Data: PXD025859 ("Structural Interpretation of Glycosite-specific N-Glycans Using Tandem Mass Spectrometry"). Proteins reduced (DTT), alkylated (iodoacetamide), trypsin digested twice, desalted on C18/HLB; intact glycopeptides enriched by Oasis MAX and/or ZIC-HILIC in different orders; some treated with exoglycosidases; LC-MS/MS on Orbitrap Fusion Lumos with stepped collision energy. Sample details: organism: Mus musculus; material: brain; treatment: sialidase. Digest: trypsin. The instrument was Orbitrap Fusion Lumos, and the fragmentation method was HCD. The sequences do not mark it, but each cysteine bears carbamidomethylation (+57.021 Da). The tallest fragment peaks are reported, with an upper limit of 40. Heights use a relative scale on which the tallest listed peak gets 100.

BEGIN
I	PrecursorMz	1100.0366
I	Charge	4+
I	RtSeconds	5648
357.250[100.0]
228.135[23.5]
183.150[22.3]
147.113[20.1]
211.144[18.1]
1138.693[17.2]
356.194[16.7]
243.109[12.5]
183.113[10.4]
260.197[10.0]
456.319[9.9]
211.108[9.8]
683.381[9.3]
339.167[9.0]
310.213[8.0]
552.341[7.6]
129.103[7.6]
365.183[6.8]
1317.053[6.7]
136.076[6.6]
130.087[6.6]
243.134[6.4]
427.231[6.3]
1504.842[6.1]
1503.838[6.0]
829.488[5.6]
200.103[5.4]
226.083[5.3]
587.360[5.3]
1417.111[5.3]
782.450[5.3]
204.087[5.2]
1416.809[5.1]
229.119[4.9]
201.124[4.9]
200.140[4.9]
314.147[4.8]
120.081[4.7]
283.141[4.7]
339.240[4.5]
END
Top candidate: LNQATVTSN(+0.98)RPGLFYGQ(+0.98)CSEICGSNHSFMPIVLEMVPLK [very low] or LNQATVTSNRPGLFYGQ(+0.98)CSEICGSN(+0.98)HSFMPIVLEMVPLK [very low] or LNQATVTSN(+0.98)RPGLFYGQCSEICGSN(+0.98)HSFMPIVLEMVPLK [very low]
The doubt is over which residue is modified.
Precursor neutral mass: 4396.117 Da
Annotated peaks for the leading candidate: Imm-F 120.081 | y1-H2O 129.103 | y1-NH3 130.087 | Imm-Y 136.076 | y1 147.113 | int(TV-H2O) 183.113 | int(PI-CO) 183.150 | int(QA) 200.103 | a2 200.140 | int(TV) 201.124 | b2-NH3 211.108 | int(PI) 211.144 | b2 228.135 | int(NQ) 243.109 | int(EI) 243.134 | y2 260.197 | int(PIV) 310.213 | int(NQA) 314.147 | b3-NH3 339.167 | y3-H2O 339.240 | b3 356.194 | y3 357.250 | b4 427.231 | y4 456.319 | int(PIVLE) 552.341 | y5 587.360 | int(PIVLEM) 683.381 | y7 829.488 | y10 1138.693 | y12 1416.809 | y13 1503.838 | y13 isotope 1504.842